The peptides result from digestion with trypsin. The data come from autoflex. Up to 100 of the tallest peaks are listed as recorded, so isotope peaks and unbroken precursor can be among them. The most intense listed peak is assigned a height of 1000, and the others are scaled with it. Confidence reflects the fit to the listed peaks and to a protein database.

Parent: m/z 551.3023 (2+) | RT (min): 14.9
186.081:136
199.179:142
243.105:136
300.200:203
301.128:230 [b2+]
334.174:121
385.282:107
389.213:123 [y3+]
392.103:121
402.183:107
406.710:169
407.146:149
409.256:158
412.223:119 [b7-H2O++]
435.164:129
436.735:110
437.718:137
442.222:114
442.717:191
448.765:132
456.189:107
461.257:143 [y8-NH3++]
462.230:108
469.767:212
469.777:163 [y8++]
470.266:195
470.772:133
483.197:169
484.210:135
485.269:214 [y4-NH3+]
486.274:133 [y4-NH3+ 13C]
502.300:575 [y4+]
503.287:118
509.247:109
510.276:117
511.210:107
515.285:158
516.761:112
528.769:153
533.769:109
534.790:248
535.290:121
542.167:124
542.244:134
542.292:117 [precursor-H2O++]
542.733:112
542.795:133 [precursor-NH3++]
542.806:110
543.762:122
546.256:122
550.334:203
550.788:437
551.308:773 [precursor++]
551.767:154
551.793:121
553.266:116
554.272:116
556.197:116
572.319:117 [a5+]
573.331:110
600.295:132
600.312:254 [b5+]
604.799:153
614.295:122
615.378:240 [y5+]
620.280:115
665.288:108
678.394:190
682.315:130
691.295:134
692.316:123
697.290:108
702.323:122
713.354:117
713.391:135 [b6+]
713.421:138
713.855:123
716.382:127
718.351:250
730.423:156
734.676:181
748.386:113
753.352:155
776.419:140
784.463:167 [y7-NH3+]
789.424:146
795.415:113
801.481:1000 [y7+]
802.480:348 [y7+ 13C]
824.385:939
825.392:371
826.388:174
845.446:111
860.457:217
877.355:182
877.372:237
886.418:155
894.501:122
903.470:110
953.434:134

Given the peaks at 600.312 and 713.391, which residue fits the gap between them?
Taking the difference yields 113.079, in agreement with leucine or isoleucine (L/I), residue mass 113.084.

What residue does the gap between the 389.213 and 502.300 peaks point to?
Subtraction gives 113.087, which matches the residue mass of leucine or isoleucine (L/I) (113.084).

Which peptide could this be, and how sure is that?
YHSVILQNK, probability 99%

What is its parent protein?
Protein arginine N-methyltransferase 2 (PRMT2, P55345), residues 125 to 133.

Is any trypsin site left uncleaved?
None were missed.

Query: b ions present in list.
b2, b5 and b6.

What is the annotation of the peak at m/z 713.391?
The ion b6+ gives the peak at m/z 713.391; it corresponds to the first 6 residues (YHSVIL), charge 1+.